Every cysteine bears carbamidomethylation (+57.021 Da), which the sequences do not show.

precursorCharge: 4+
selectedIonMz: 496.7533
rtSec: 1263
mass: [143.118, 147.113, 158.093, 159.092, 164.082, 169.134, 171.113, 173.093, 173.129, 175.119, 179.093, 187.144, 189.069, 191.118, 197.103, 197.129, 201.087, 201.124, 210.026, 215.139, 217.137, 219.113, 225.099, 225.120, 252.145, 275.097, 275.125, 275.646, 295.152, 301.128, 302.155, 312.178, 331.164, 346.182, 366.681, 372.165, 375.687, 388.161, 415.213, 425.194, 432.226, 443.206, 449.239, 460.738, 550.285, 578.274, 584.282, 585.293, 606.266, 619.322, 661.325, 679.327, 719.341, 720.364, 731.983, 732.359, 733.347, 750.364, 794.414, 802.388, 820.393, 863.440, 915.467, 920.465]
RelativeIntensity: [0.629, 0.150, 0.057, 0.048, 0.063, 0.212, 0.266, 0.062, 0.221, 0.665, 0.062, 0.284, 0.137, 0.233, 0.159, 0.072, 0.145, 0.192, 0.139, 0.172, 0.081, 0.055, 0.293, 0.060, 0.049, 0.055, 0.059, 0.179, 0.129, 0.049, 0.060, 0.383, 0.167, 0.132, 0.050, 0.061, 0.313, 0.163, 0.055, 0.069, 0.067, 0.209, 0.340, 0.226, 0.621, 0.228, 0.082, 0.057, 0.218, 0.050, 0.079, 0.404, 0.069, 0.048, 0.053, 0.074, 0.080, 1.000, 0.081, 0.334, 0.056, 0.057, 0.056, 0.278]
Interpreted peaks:
mz,ion
175.119,y1 +R
312.178,y2 +H
449.239,y3 +H
225.120,y3^2
550.285,y4 +T
275.646,y4^2
679.327,y5 +E
750.364,y6 +A
375.687,y6^2
863.440,y7 +I
432.226,y7^2
920.465,y8 +G
460.738,y8^2
219.113,b2 +AF
443.206,b4 +SH
606.266,b5 +Y
719.341,b6 +L
820.393,b7 +T
158.093,y1-NH3
295.152,y2-NH3
661.325,y5-H2O
331.164,y5-H2O^2
732.359,y6-H2O
733.347,y6-NH3
366.681,y6-H2O^2
425.194,b4-H2O
802.388,b7-H2O
915.467,b8-H2O
191.118,a2
578.274,a5
143.118,GI-CO internal
171.113,GI internal
173.093,AE-CO internal
187.144,LT-CO internal
189.069,MG internal
197.103,SH-CO internal
197.129,LT-H2O internal
201.087,AE internal
215.139,LT internal
225.099,SH internal
275.125,HH internal
301.128,HY internal
302.155,LMG internal
346.182,TLM internal
372.165,FSH internal
388.161,SHY internal
Peptide matches:
1. AFSHYLTLMGIAETHHR 0.99
Chemical formula: C89H134N26O24S
Precursor mass error: +2.8 ppm
Explained intensity: 85%
Backbone bonds with an ion: 13 of 16
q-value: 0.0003
Protein: phosphoenolpyruvate carboxylase (PEPC17, I1LCU6)
Precursor neutral mass: 1982.984 Da
Order not shown by the fragments: A1-F2, S3-H4, L8-M9

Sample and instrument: Sample origin: Glycine max. The study looks for proteins that associate with soybean isoflavone synthase 2 (GmIFS2) in stems infected with Sclerotinia sclerotiorum, to characterise the isoflavonoid metabolon linked to glyceollin biosynthesis. GmIFS2-YFP transgenic plants were pulled down with anti-GFP beads and compared with wild-type extracts spiked with recombinant YFP, with three biological replicates per group. Protease used: trypsin. Spectra were acquired on Q Exactive.